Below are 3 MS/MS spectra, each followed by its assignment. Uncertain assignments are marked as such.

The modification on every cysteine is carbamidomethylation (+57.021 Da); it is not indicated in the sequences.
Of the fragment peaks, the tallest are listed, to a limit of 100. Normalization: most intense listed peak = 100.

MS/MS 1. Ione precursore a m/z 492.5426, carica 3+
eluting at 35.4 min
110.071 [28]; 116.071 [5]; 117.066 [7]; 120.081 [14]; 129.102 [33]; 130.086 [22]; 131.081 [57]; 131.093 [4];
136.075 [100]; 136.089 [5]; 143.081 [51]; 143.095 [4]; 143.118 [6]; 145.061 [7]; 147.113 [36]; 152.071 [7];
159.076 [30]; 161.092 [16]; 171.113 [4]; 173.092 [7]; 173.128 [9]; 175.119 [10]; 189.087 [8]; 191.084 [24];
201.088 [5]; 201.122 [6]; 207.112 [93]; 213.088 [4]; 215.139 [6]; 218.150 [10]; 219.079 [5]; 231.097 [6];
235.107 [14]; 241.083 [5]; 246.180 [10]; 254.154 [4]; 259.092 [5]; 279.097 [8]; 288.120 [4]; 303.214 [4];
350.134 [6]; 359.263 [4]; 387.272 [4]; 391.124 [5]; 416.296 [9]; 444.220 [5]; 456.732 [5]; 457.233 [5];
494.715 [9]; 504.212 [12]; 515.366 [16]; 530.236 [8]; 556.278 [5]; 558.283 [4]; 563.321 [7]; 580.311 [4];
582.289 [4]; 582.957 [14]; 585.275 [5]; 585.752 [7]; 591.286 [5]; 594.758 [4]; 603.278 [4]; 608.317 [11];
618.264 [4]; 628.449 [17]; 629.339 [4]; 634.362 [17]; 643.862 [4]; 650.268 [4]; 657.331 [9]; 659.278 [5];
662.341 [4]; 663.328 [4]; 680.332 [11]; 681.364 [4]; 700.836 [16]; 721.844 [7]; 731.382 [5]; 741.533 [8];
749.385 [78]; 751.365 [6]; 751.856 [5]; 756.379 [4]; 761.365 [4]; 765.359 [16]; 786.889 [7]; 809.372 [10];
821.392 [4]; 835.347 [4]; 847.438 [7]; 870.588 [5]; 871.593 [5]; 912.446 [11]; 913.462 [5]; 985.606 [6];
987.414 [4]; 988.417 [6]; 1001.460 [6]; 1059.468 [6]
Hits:
- SAEEAYEDM[+15.9949]MRK | 75%
- SAEEAYEDMM[+15.9949]RK | 20%
The fragments leave the site open.
Peaks accounted for for the leading candidate:
y1-H2O 129.102
y1-NH3 130.086
a2 131.081
imm. Y 136.075
y1 147.113
b2 159.076
b3 288.120
y2 303.214
y7 2+ 494.715
y8 2+ 530.236
y9-H2O 2+ 585.752
y9 2+ 594.758
y10-H2O 2+ 650.268
y10 2+ 659.278
y6-CH4SO 761.365
y7 988.417
y8 1059.468

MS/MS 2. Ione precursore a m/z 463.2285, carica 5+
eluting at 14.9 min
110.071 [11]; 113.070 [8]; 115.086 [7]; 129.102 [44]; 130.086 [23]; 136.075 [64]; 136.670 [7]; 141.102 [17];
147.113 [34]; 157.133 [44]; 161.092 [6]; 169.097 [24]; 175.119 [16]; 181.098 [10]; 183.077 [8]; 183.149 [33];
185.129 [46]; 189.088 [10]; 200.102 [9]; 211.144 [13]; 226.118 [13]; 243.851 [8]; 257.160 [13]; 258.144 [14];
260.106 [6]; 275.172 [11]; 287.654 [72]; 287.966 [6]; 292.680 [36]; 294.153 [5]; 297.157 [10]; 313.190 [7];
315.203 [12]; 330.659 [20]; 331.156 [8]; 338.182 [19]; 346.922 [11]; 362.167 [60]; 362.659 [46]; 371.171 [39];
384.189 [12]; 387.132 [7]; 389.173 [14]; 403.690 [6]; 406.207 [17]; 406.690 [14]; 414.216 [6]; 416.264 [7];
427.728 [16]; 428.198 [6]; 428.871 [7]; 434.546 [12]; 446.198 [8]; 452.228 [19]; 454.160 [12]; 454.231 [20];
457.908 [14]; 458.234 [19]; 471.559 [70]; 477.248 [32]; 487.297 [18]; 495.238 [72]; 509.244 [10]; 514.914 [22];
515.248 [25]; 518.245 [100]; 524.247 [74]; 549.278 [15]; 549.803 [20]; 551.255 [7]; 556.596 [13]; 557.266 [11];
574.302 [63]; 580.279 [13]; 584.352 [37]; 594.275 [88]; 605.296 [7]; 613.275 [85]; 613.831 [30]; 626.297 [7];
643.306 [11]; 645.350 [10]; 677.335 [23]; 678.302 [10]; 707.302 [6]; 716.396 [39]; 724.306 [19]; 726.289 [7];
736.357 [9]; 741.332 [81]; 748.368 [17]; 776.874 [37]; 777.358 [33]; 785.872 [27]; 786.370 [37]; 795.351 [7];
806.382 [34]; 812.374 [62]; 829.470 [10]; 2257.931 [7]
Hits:
- DMGRHEARPHPQASPAPAMQK | 99%
Theoretical neutral mass: 2311.1062 Da
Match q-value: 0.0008
Peaks accounted for:
imm. H 110.071
y1-H2O 129.102
y1-NH3 130.086
y1 147.113
y2-H2O 257.160
y2-NH3 258.144
y2 275.172
y5 2+ 287.654
internal-PQA 297.157
internal-PQAS 384.189
y3 406.207
internal-PAMQ 428.198
b11 3+ 428.871
b12 3+ 471.559
y4 477.248
b13 3+ 495.238
b14 3+ 524.247
b15 3+ 556.596
y5 574.302
b16 3+ 580.279
b10 2+ 594.275
b14-NH3 2+ 777.358
b14 2+ 785.872
b14 2+ 13C 786.370

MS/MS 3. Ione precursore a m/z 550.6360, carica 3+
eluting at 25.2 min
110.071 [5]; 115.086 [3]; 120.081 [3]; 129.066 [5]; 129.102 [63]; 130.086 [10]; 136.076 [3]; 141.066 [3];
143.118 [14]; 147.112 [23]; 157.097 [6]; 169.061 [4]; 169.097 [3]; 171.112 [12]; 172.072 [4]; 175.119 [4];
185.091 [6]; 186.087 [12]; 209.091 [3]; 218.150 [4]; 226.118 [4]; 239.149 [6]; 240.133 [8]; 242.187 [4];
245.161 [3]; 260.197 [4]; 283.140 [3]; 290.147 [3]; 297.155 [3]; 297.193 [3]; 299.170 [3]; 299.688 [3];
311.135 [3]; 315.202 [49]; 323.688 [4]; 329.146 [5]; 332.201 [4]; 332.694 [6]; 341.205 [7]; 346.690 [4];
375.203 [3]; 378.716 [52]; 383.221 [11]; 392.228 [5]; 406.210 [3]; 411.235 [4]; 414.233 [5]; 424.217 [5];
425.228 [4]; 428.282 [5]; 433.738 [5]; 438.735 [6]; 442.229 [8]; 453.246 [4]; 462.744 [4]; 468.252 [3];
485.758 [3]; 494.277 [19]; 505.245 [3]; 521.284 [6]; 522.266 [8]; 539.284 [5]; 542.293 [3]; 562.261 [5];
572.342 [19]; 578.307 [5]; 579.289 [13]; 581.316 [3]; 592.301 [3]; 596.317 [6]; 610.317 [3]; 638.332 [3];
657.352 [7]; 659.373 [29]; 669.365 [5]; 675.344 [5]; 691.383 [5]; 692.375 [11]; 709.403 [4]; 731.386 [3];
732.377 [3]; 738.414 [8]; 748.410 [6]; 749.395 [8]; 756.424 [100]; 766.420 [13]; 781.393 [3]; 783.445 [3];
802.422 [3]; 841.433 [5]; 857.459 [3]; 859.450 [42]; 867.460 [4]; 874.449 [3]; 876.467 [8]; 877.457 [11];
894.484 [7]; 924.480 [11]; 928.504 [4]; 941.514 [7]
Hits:
- QKGPQGLGQPSGSLPAK | 99%
Theoretical neutral mass: 1648.8897 Da
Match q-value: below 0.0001
Peaks accounted for:
b2-H2O 2+ 120.081
y1-H2O 129.102
y1-NH3 130.086
internal-GL-CO 143.118
y1 147.112
internal-PS-CO 157.097
internal-PA 169.097
internal-GL 171.112
internal-PS 185.091
internal-QG 186.087
y2 218.150
internal-PQ 226.118
b2-H2O 239.149
b2-NH3 240.133
internal-GPQ 283.140
b6-NH3 2+ 290.147
b3-NH3 297.155
y3-H2O 297.193
internal-QGL 299.170
y3 315.202
internal-PSGS 329.146
b7-NH3 2+ 346.690
b8-NH3 2+ 375.203
y8 2+ 378.716
b4 411.235
y4 428.282
y9-H2O 2+ 433.738
b9-H2O 2+ 438.735
internal-PSGSL 442.229
internal-PQGLG 453.246
y10-NH3 2+ 462.744
b5-H2O 521.284
b5-NH3 522.266
internal-PSGSLP 539.284
y6 572.342
b6-H2O 578.307
b6-NH3 579.289
b6 596.317
y7 659.373
b7-H2O 691.383
b7-NH3 692.375
b7 709.403
y8-H2O 738.414
b8-H2O 748.410
b8-NH3 749.395
y8 756.424
b8 766.420
y9-NH3 867.460
b9-H2O 876.467
b9-NH3 877.457
b9 894.484
y10-NH3 924.480
y10 941.514

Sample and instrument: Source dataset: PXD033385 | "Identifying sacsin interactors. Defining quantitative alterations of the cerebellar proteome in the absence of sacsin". Species listed for the study: Homo sapiens and Mus musculus. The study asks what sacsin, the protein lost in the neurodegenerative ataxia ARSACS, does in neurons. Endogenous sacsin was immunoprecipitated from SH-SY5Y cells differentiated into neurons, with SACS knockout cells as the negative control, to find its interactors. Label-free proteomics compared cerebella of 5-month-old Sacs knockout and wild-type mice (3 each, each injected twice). Mouse cerebellum lysed in 8 M urea, in-solution trypsin digestion, label-free nLC-ESI-MS/MS on Orbitrap Exploris 480; sacsin immunoprecipitation eluates from differentiated SH-SY5Y cells analysed on Q Exactive HF. Protease for the digest: trypsin. These are HCD spectra.